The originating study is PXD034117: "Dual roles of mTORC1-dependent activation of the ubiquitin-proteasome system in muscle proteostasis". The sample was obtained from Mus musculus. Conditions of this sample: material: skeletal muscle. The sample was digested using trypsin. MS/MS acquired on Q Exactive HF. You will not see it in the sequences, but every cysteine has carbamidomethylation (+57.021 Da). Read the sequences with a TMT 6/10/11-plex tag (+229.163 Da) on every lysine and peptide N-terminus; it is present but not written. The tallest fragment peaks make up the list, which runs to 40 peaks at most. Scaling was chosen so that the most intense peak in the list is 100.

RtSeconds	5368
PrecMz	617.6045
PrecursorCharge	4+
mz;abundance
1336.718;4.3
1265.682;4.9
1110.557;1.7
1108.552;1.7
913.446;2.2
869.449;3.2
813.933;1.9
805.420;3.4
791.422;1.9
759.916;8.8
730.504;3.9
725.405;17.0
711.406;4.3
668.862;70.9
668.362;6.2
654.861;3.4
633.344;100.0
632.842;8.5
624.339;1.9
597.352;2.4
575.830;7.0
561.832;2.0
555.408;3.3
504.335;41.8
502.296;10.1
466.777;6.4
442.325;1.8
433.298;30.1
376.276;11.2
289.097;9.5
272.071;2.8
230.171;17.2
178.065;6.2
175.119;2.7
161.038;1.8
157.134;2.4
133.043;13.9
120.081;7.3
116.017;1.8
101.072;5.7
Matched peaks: 376.276 is y1+, 433.298 is y2+, 504.335 is y3+, 730.504 is y5+, 466.777 is b4++, 502.296 is b5++, 575.830 is b6++, 1265.682 is b7+, 633.344 is b7++, 1336.718 is b8+, 668.862 is b8++, 725.405 is b9++, 805.420 is b10++, 869.449 is b11++, 759.916 is y12-NH3++, 624.339 is b7-H2O++, 289.097 is internal-CQ, 101.072 is imm. Q, 120.081 is imm. F, 133.043 is imm. C(cam), 230.171 is tag ion
Assignment: SKEEAFDAICQLIAGK, 0.99
Molecular formula: C101[13C]12H186N23[15N]3O32S | Calculated mass: 2466.3761 Da | Mass error: +5.2 ppm | Share of listed intensity explained: 86% | Bonds covered: 11 of 15 | Organism: Mus musculus | Precursor neutral mass: 2466.389 Da | Residues the ladder does not order: S1-E4